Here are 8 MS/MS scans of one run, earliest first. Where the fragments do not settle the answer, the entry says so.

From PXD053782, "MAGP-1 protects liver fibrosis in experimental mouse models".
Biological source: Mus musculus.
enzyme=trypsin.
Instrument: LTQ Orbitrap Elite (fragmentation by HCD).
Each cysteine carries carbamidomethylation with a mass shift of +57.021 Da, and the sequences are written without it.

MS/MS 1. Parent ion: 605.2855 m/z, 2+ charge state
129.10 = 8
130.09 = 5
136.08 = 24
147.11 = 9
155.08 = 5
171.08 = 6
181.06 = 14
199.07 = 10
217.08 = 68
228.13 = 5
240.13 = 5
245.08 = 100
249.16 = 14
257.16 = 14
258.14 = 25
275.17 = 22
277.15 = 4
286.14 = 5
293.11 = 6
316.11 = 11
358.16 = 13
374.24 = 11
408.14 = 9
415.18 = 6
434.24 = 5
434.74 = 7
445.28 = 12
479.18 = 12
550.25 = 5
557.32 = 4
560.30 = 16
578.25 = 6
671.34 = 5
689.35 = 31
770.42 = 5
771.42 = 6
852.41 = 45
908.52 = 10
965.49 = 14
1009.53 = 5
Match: DELYEDAVQK
Confidence: near certain, 99%
Alternative assignments: none in contention
Monoisotopic mass: 1208.5561 Da | Source protein: Peroxisomal acyl-coenzyme A oxidase 2 (Acox2, Q9QXD1) | Residues: 74-83 | Species: Mus musculus
Fragment assignments:
| m/z | ion |
|---|---|
| 147.11 | y1 |
| 275.17 | y2 |
| 374.24 | y3 |
| 445.28 | y4 |
| 560.30 | y5 |
| 689.35 | y6 |
| 852.41 | y7 |
| 965.49 | y8 |
| 245.08 | b2 |
| 358.16 | b3 |
| 129.10 | y1-H2O |
| 130.09 | y1-NH3 |
| 257.16 | y2-H2O |
| 258.14 | y2-NH3 |
| 671.34 | y6-H2O |
| 217.08 | a2 |
| 228.13 | internal VQ |
| 249.16 | internal LY-CO |
| 277.15 | internal LY |
| 286.14 | internal DAV |
| 293.11 | internal YE |
| 316.11 | internal EDA |
| 408.14 | internal YED |
| 415.18 | internal EDAV |
| 479.18 | internal YEDA |
| 136.08 | imm Y |

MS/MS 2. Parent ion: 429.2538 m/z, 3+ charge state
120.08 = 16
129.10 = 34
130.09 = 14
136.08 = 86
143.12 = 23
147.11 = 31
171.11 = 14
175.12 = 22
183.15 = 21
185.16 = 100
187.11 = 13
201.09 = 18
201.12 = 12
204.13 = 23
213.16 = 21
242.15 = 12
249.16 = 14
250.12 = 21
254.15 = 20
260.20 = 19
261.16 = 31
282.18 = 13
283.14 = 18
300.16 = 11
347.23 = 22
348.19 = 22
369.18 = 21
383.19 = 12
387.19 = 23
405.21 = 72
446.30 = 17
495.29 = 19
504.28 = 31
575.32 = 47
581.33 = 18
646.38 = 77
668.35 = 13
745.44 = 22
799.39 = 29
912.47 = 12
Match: VLQATVVAVGSGGK
Confidence: near certain, 99%
Alternative assignments: none in contention
Monoisotopic mass: 1284.7402 Da
Fragment assignments:
| m/z | ion |
|---|---|
| 147.11 | y1 |
| 204.13 | y2 |
| 261.16 | y3 |
| 348.19 | y4 |
| 405.21 | y5 |
| 504.28 | y6 |
| 575.32 | y7 |
| 213.16 | b2 |
| 129.10 | y1-H2O |
| 130.09 | y1-NH3 |
| 187.11 | y2-NH3 |
| 387.19 | y5-H2O |
| 495.29 | b5-H2O |
| 185.16 | a2 |
| 143.12 | internal VA-CO |
| 171.11 | internal VA |
| 201.12 | internal TV |
| 242.15 | internal LQ |

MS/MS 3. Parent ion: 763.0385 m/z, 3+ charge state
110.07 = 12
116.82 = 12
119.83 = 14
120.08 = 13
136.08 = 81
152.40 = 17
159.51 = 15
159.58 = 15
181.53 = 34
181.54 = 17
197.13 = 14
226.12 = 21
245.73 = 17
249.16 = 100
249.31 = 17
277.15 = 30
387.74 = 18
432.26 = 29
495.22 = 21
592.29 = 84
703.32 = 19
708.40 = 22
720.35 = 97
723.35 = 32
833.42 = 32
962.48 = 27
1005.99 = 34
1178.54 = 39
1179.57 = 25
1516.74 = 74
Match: LYLEDHPQLSEEIQCSVAR
Confidence: very likely, 90%
Alternative assignments: none in contention
Monoisotopic mass: 2286.0950 Da | Source protein: WD repeat- and FYVE domain-containing protein 4 (Wdfy4, E9Q2M9) | Residues: 843-861 | Species: Mus musculus
Fragment assignments:
| m/z | ion |
|---|---|
| 432.26 | y4 |
| 592.29 | y5 |
| 720.35 | y6 |
| 833.42 | y7 |
| 962.48 | y8 |
| 1178.54 | y10 |
| 1516.74 | y13 |
| 1005.99 | y17++ |
| 277.15 | b2 |
| 703.32 | y6-NH3 |
| 1179.57 | b10-NH3 |
| 249.16 | a2 |
| 226.12 | internal PQ |
| 495.22 | internal LEDH |
| 110.07 | imm H |
| 136.08 | imm Y |

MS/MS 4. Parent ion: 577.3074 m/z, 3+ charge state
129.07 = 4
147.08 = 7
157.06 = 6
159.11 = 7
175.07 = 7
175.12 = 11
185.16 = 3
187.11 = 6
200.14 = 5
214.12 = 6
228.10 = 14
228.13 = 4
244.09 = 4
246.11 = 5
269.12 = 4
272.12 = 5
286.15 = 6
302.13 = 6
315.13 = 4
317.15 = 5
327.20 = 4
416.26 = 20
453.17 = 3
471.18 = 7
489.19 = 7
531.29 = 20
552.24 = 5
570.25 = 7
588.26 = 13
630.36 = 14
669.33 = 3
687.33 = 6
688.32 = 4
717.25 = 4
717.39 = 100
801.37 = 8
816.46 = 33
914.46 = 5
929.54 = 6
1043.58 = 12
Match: SSAAGDVVNLVSVDIQR
Confidence: near certain, 99%
Alternative assignments: none in contention
Monoisotopic mass: 1728.9006 Da | Source protein: ATP-binding cassette sub-family C member 6 (Abcc6, Q9R1S7) | Residues: 401-417 | Species: Mus musculus
Fragment assignments:
| m/z | ion |
|---|---|
| 175.12 | y1 |
| 416.26 | y3 |
| 531.29 | y4 |
| 630.36 | y5 |
| 717.39 | y6 |
| 816.46 | y7 |
| 929.54 | y8 |
| 1043.58 | y9 |
| 175.07 | b2 |
| 246.11 | b3 |
| 317.15 | b4 |
| 489.19 | b6 |
| 588.26 | b7 |
| 687.33 | b8 |
| 801.37 | b9 |
| 914.46 | b10 |
| 286.15 | y2-NH3 |
| 157.06 | b2-H2O |
| 228.10 | b3-H2O |
| 471.18 | b6-H2O |
| 570.25 | b7-H2O |
| 669.33 | b8-H2O |
| 147.08 | a2 |
| 129.07 | internal AG |
| 159.11 | internal VS-CO |
| 187.11 | internal VS |
| 200.14 | internal NL-CO |
| 214.12 | internal VN |
| 228.13 | internal NL |
| 244.09 | internal AGD |
| 272.12 | internal GDV |
| 302.13 | internal SVD |
| 315.13 | internal AAGD |
| 327.20 | internal VNL |

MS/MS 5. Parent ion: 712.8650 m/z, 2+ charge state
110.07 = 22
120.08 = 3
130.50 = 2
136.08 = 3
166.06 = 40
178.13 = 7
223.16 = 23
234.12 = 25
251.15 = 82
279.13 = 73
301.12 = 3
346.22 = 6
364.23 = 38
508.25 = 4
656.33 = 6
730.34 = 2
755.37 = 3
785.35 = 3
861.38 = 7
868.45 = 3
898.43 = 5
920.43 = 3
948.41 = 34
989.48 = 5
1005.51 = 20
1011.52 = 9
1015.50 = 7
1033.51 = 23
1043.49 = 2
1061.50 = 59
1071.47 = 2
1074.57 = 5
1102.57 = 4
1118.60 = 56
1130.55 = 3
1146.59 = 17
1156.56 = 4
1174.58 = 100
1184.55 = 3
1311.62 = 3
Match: HLLLECDKDGPK
Confidence: likely, 75%
Alternative assignments: LHLLECDKDGPK (long shot, 15%)
Fragment assignments under the best match:
| m/z | ion |
|---|---|
| 948.41 | y8 |
| 1061.50 | y9 |
| 1174.58 | y10 |
| 251.15 | b2 |
| 364.23 | b3 |
| 1043.49 | y9-H2O |
| 1156.56 | y10-H2O |
| 346.22 | b3-H2O |
| 223.16 | a2 |
| 110.07 | imm H |

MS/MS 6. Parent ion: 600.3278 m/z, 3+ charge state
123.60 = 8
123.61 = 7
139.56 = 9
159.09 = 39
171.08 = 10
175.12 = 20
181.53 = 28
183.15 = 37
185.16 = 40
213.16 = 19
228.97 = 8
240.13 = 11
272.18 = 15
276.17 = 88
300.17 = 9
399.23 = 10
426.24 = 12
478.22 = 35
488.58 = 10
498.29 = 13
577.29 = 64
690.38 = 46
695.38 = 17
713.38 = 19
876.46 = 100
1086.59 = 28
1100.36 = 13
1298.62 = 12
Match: IVEGVSQPIWLVSDTR
Confidence: near certain, 99%
Alternative assignments: none in contention
Monoisotopic mass: 1797.9625 Da | Source protein: Phosphomevalonate kinase (Pmvk, Q9D1G2) | Residues: 95-110 | Species: Mus musculus
Fragment assignments:
| m/z | ion |
|---|---|
| 175.12 | y1 |
| 276.17 | y2 |
| 478.22 | y4 |
| 577.29 | y5 |
| 690.38 | y6 |
| 876.46 | y7 |
| 1086.59 | y9 |
| 213.16 | b2 |
| 399.23 | b4 |
| 498.29 | b5 |
| 713.38 | b7 |
| 695.38 | b7-H2O |
| 185.16 | a2 |
| 426.24 | internal SQPI |
| 159.09 | imm W |

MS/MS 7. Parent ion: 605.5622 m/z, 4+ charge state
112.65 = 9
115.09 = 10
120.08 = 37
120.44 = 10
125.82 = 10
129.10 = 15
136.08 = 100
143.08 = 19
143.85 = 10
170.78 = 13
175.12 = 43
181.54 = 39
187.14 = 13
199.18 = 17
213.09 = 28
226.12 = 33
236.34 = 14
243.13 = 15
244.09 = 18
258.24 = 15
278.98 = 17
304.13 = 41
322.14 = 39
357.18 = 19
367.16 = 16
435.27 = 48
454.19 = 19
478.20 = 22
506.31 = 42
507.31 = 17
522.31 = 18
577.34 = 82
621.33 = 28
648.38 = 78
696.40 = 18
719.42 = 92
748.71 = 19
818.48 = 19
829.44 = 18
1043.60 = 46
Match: ASYISSAQLDQPDPGAVAAAAIFR
Confidence: very likely, 90%
Alternative assignments: none in contention
Monoisotopic mass: 2418.2179 Da | Source protein: Triokinase/FMN cyclase (Tkfc, Q8VC30) | Residues: 544-567 | Species: Mus musculus
Fragment assignments:
| m/z | ion |
|---|---|
| 175.12 | y1 |
| 435.27 | y3 |
| 506.31 | y4 |
| 577.34 | y5 |
| 648.38 | y6 |
| 719.42 | y7 |
| 818.48 | y8 |
| 1043.60 | y11 |
| 522.31 | y11++ |
| 322.14 | b3 |
| 304.13 | b3-H2O |
| 115.09 | internal AA-CO |
| 143.08 | internal AA |
| 213.09 | internal PD |
| 226.12 | internal QP |
| 244.09 | internal DQ |
| 357.18 | internal QLD |
| 367.16 | internal PDPG |
| 120.08 | imm F |
| 136.08 | imm Y |

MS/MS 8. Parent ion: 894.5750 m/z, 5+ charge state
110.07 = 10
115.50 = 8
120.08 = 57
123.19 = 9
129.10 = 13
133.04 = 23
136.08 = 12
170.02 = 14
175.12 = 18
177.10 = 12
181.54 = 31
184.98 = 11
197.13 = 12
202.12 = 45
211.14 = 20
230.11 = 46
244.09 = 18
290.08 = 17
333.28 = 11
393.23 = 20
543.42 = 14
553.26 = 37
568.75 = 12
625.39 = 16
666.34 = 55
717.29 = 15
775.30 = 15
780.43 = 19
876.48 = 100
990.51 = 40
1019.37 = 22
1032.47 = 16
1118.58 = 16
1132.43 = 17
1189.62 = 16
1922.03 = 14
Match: NVIGGFECTCEEGFEPGPMM[+15.9949]TCEDINECAQNPLLCAFR
Confidence: long shot, 30%
Alternative assignments: NVIGGFECTCEEGFEPGPM[+15.9949]MTCEDINECAQNPLLCAFR (long shot, 30%)
Fragment assignments under the best match:
| m/z | ion |
|---|---|
| 175.12 | y1 |
| 393.23 | y3 |
| 553.26 | y4 |
| 666.34 | y5 |
| 876.48 | y7 |
| 990.51 | y8 |
| 1118.58 | y9 |
| 1189.62 | y10 |
| 211.14 | internal PL |
| 244.09 | internal NE |
| 290.08 | internal EC |
| 120.08 | imm F |
| 133.04 | imm C(cam) |